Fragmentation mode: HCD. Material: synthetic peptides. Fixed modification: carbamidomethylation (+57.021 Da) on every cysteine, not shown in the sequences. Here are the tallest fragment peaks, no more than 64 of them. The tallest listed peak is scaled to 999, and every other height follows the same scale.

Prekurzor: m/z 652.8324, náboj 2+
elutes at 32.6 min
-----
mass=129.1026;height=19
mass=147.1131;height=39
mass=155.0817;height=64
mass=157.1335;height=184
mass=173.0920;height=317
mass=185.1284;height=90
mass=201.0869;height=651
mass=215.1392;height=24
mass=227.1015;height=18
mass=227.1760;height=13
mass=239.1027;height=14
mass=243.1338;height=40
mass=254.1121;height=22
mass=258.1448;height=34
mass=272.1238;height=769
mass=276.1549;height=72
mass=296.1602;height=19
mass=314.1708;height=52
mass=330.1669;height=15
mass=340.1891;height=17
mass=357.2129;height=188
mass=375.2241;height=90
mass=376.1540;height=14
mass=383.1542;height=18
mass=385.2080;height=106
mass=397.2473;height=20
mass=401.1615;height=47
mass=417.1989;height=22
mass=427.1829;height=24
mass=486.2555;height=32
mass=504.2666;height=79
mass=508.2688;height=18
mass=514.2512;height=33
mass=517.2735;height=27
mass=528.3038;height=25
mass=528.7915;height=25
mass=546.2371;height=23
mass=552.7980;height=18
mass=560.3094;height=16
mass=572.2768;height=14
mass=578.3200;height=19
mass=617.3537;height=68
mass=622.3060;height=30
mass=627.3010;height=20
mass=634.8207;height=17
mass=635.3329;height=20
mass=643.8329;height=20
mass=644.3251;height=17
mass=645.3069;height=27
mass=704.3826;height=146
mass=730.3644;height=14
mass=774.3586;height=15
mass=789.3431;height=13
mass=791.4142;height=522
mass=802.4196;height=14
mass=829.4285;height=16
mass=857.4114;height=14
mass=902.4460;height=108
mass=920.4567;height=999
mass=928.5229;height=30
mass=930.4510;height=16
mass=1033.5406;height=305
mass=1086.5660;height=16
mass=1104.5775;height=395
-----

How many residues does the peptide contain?
It contains 12 residues.

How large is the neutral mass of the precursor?
1303.650 Da, from (m/z − 1.00728) × 2.

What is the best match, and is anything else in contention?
{"AEAIESSLEVEK": "99%"}

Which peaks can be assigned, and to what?
y1+ (147.1131), y2+ (276.1549), y3+ (375.2241), y4+ (504.2666), y5+ (617.3537), y6+ (704.3826), y7+ (791.4142), y8+ (920.4567), y9+ (1033.5406), y9++ (517.2735), y10+ (1104.5775), y10++ (552.7980), b2+ (201.0869), b3+ (272.1238), b4+ (385.2080), b5+ (514.2512), y1-H2O+ (129.1026), y2-H2O+ (258.1448), y3-H2O+ (357.2129), y4-H2O+ (486.2555), y8-H2O+ (902.4460), y9-H2O++ (508.2688), y10-H2O+ (1086.5660), b3-H2O+ (254.1121), a2+ (173.0920), precursor-H2O++ (643.8329), precursor-NH3++ (644.3251), AI-CO internal (157.1335), AI internal (185.1284), IE-CO internal (215.1392), IE internal (243.1338), EAI-H2O internal (296.1602), EAI internal (314.1708), IES internal (330.1669), IESS internal (417.1989)

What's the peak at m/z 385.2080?
That peak, m/z 385.2080, is b4+: the first 4 residues (AEAI), charge 1+.

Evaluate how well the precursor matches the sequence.
The calculated m/z is 652.8326, so the error is -0.4 ppm.